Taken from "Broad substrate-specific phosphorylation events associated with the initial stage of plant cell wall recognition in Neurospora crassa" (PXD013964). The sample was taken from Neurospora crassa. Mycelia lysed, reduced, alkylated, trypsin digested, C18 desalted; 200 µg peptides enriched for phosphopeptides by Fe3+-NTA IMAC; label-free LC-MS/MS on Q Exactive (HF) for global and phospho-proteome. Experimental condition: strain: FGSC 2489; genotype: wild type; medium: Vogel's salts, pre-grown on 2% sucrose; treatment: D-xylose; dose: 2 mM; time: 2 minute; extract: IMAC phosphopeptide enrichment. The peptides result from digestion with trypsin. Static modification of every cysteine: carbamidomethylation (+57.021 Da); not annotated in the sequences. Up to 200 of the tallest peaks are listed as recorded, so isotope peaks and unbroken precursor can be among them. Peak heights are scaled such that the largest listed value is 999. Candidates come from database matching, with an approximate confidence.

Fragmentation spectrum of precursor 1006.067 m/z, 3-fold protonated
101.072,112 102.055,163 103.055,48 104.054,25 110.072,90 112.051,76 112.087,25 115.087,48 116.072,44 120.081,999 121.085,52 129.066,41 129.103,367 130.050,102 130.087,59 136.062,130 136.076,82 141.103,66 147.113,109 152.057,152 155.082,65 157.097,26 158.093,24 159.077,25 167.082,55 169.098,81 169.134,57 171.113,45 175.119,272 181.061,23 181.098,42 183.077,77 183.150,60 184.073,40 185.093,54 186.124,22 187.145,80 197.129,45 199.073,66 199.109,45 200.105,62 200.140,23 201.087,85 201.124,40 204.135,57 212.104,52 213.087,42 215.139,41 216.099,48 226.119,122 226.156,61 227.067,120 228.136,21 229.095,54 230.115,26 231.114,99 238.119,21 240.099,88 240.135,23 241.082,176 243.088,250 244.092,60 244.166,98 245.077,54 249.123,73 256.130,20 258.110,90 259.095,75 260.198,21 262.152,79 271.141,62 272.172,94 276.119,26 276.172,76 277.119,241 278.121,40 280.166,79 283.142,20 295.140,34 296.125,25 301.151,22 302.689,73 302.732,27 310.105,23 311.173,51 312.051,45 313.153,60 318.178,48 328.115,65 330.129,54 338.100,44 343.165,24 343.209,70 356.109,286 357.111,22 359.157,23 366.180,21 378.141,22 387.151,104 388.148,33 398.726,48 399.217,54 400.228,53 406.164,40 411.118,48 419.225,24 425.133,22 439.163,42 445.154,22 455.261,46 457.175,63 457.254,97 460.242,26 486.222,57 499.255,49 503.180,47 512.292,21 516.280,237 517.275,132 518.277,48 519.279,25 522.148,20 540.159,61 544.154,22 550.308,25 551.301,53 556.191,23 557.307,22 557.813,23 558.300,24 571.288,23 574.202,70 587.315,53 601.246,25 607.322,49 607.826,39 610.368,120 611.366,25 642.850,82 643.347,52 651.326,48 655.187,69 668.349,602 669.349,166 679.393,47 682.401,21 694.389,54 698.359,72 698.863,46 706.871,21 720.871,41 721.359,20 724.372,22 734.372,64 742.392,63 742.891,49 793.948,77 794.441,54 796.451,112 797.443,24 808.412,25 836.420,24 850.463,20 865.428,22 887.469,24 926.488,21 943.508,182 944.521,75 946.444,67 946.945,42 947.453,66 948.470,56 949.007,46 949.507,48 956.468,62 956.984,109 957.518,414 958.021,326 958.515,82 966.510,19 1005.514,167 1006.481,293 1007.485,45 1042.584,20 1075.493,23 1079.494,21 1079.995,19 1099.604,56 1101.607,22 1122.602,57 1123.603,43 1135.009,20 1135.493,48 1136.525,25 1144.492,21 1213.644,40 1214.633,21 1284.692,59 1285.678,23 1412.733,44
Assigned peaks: imm. Q 101.07; imm. E 102.06; imm. M 104.05; imm. R-NH3 112.09; imm. F 120.08; imm. F M+1 121.09; y1-NH3+ 158.09; y1+ 175.12; a2+ 199.07; b2+ 227.07; int(AQA) 271.14; int(GPQ) 283.14; a3+ 328.12; b3-H2O+ 338.10; b3+ 356.11; b3+ M+1 357.11; int(PNGP) 366.18; y7++ 398.73; y3+ 400.23; int(EFE) 406.16; y4+ 457.25; b4+ 503.18; y10++ 550.31; y5+ 571.29; y11++ 607.32; y11++ M+1 607.83; y12++ 642.85; y12++ M+1 643.35; y6-NH3+ 651.33; y6+ 668.35; y6+ M+1 669.35; y13-NH3++ 698.36; y13-NH3++ M+1 698.86; y13++ 706.87; y14++ 742.39; y14++ M+1 742.89; y7+ 796.45; y16++ 865.43; y8-NH3+ 926.49; y8+ 943.51; y9+ 1042.58; y20-H3PO4++ 1079.49; y20-H3PO4++ M+1 1080.00; y10+ 1099.60; y11+ 1213.64; y12+ 1284.69; y13+ 1412.73
Interpretation: [Gln->pyro-Glu]-QDEFEES[Phospho]DDEDMAQANGVFKPNGPQR [firm, 99%]
Mods: cyclisation to pyroglutamate on the N-terminus and phosphorylation on S7
Formula: C122H179N34O52PS
Organism: Neurospora crassa
Residues the ladder does not order: Q1-D2, E5-E10, D11-M12, P24-Q25